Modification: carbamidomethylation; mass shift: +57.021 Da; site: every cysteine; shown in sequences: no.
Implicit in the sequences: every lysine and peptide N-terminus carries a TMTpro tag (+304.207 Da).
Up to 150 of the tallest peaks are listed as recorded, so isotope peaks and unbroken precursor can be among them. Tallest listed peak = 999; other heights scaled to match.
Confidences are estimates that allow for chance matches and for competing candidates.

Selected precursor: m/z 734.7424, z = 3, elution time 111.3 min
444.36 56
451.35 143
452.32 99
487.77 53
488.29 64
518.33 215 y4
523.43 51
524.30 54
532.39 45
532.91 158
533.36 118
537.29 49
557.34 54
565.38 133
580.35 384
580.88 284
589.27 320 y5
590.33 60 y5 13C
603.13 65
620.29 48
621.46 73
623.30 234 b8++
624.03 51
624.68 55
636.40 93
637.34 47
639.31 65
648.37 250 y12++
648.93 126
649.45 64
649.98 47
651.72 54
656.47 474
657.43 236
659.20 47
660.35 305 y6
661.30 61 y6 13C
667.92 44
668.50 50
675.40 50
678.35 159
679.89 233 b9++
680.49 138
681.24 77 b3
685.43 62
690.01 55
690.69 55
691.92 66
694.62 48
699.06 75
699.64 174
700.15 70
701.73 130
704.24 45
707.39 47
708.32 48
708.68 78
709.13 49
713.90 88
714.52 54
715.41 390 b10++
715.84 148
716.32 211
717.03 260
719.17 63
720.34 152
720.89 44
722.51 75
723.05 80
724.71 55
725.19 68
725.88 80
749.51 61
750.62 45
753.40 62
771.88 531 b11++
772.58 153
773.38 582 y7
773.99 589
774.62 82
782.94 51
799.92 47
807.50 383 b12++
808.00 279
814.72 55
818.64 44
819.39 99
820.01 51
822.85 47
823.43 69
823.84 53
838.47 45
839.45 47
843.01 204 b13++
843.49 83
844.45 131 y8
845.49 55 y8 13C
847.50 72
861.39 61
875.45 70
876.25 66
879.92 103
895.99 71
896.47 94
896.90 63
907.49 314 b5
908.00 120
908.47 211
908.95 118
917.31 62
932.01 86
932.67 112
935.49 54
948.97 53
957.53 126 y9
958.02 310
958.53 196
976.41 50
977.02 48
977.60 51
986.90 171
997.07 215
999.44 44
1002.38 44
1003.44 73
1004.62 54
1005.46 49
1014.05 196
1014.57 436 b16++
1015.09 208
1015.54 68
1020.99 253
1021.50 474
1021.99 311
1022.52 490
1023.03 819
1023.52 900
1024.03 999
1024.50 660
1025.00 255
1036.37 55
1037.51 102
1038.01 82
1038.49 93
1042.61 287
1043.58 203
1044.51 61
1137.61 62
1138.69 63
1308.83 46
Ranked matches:
#1 CTDLLPQLLALAADEVR, probability 0.90
Chemical formula: C90[13C]7H165N23[15N]2O30S; Calculated monoisotopic mass: 2201.2050 Da; Precursor mass error: +0.1 ppm; Bond coverage: 9 of 16; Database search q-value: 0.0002; Residues the ladder does not order: C1-D3, P6-L8, D14-V16

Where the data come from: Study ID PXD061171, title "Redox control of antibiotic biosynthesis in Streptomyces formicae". The analysed material came from Streptomyces formicae. Recorded for this sample: material: whole-cell biomass; medium: SFM agar; time: 5 days growth. The proteins underwent trypsin digestion. Mass spectrometer Orbitrap Eclipse, fragmentation CID. Fragment m/z values are accurate only to about 0.5.